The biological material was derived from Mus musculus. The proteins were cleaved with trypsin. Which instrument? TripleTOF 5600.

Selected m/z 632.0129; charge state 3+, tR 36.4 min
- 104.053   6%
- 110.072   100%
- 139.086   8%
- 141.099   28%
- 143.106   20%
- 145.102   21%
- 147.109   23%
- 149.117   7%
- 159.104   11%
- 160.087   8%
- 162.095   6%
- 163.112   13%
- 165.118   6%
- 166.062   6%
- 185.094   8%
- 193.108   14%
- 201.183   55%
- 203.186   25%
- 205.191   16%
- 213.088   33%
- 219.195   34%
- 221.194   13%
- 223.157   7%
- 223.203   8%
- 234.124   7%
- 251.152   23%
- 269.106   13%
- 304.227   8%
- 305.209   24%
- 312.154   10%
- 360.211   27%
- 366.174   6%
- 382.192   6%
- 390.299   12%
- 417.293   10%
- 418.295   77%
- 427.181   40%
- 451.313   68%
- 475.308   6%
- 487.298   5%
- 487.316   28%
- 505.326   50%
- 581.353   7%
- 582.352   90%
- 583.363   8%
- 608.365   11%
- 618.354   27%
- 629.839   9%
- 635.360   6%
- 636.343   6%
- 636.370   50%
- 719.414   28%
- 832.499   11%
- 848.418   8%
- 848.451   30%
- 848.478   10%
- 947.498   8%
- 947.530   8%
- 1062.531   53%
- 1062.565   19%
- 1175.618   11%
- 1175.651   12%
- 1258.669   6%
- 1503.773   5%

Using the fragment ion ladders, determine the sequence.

Converting the precursor at m/z 632.0129 (3+) to neutral mass gives 1893.017 Da.

Here is the y series, read from the C-terminus and starting from water plus a proton (19.018):
y1 451.313: +432.295 = K(+304.21)
y2 582.352: +131.039 = M
y3 719.414: +137.062 = H
y4 832.499: +113.085 = L/I
y5 947.530: +115.031 = D
y? 1258.669: +311.139 = unidentified residues
Interval from the last y ion to the full peptide (MH+): 635.36 = unidentified residues

b ions, from the N-terminus, starting at a proton (1.007):
b1 418.295: +417.288 = L/I with the terminal +304.21
b2 505.326: +87.031 = S
b3 636.370: +131.044 = M
b5 848.451: +212.081 = tentatively D + P, order unknown
b7 1062.531: +214.080 = tentatively D + V, order unknown
b8 1175.618: +113.087 = L/I
Subtracting water and the last b ion from MH+: 700.40 = unidentified residues

Joining the ladders at b 848.451 and y 947.530: 99.05 = V

What the steps support is [iTRAQ8plex]-LSM(212.081 Da)VDLHMK[iTRAQ8plex]; they leave the rest open. L is written for L/I.

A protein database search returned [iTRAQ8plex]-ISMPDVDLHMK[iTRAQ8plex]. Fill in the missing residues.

- PD: calculated 212.080, observed 212.081
Whole peptide: calculated 1893.031 Da, measured 1893.017.

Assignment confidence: high
Ion assignments: 451.313 [y1] | 582.352 [y2] | 719.414 [y3] | 360.211 [y3²⁺] | 832.499 [y4] | 947.530 [y5] | 1258.669 [y8] | 629.839 [y8²⁺] | 418.295 [b1] | 505.326 [b2] | 636.370 [b3] | 848.451 [b5] | 947.498 [b6] | 1062.531 [b7] | 1175.618 [b8] | 487.316 [b2-H2O] | 618.354 [b3-H2O] | 390.299 [a1] | 608.365 [a3] | 213.088 [internal-PD] | 269.106 [internal-HM] | 312.154 [internal-PDV] | 366.174 [internal-DLH] | 427.181 [internal-PDVD] | 104.053 [imm M] | 110.072 [imm H] | 305.209 [whole tag]